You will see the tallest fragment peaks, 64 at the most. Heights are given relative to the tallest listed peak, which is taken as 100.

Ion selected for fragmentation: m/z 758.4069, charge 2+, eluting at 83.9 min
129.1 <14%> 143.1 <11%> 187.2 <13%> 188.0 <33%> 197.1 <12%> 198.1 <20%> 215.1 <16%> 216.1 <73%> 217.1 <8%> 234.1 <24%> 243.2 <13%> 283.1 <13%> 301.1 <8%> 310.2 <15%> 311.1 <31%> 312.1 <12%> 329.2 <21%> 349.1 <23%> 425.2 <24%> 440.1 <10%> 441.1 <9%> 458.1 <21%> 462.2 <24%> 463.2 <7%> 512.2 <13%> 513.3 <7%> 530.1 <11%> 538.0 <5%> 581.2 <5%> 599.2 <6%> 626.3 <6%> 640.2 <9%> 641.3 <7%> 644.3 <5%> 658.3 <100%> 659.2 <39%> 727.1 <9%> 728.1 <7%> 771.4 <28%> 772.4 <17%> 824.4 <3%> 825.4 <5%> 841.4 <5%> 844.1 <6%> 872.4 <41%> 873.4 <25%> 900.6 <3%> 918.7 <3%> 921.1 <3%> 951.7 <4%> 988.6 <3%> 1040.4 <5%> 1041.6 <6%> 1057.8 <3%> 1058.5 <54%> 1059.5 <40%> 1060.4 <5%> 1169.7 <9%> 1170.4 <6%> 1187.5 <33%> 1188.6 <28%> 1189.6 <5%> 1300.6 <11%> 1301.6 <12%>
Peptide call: NTLEWTLPVIDSK
Confidence: 99%
Modifications: none; Molecular formula: C69H110N16O22; Precursor error: +0.8 ppm; Matched intensity: 73%; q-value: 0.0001; Observed mass: 1514.799 Da; Order taken from the database: N1-T2, P8-V9, S12-K13
What each peak is: y1-H2O = 129.1, a2 = 188.0, b2-H2O = 198.1, b2 = 216.1, y2 = 234.1, a3 = 301.1, b3-H2O = 311.1, b3 = 329.2, y3 = 349.1, b4-H2O = 440.1, b4 = 458.1, y4 = 462.2, y4 isotope = 463.2, b5-H2O = 626.3, y6-H2O = 640.2, b5 = 644.3, y6 = 658.3, y6 isotope = 659.2, y7 = 771.4, y7 isotope = 772.4, b7-NH3 = 841.4, y8 = 872.4, y8 isotope = 873.4, y9-H2O = 1040.4, y9-NH3 = 1041.6, y9 = 1058.5, y9 isotope = 1059.5, y10 = 1187.5, y10 isotope = 1188.6, y11 = 1300.6

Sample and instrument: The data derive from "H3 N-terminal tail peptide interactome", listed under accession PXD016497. The sample derives from Xenopus laevis. The sample: material: egg extract; extract: biotinylated H3.3 N-terminal tail peptide pull-down, streptavidin beads. The digestion used trypsin. Instrument and fragmentation method: Orbitrap Fusion, HCD. Fragment tolerance: 0.5 m/z.